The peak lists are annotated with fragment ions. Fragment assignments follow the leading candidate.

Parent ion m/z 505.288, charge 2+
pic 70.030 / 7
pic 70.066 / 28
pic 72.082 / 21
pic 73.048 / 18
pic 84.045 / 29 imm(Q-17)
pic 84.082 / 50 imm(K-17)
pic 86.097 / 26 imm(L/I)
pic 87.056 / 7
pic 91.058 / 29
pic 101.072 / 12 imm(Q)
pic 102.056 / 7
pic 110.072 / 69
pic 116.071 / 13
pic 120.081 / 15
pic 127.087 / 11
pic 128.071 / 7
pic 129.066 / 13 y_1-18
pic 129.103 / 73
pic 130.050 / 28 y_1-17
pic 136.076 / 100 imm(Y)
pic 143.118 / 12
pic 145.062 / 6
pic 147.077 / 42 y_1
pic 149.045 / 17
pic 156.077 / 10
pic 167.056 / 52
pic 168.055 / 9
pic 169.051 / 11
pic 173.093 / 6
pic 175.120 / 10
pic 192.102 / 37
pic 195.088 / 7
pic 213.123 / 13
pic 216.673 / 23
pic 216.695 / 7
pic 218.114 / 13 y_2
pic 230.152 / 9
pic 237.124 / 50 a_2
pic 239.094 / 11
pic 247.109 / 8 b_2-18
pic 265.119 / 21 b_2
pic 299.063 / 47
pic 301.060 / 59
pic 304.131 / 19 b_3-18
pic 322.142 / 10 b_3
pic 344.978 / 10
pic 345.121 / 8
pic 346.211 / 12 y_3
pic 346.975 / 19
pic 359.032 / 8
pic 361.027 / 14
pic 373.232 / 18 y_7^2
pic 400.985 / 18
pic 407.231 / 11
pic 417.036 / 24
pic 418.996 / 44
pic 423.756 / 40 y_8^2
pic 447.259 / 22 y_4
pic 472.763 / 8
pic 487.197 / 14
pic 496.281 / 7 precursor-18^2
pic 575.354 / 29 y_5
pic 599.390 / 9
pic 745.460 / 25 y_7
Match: YTGIKTKAQ, 0.99
Cleavages seen: 8 of 8
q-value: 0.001
Protein match: Hemolectin (HERILL_LOCUS4821, A0A7R8UJC9)
Protein's organism: Hermetia illucens
Observed mass: 1008.561 Da
Order not fixed by the main ion series: none

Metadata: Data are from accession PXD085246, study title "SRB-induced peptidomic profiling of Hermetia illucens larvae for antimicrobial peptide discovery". Species of origin: Hermetia illucens. Conditions of this sample: material: whole larvae; time: fifth-instar larvae, 24 h after challenge; treatment: untreated control; extract: 8 M urea lysate, ultrafiltration filtrate (peptides). Protease digestion: not performed. The mass spectrometer used was Q Exactive HF-X, with HCD as the fragmentation method.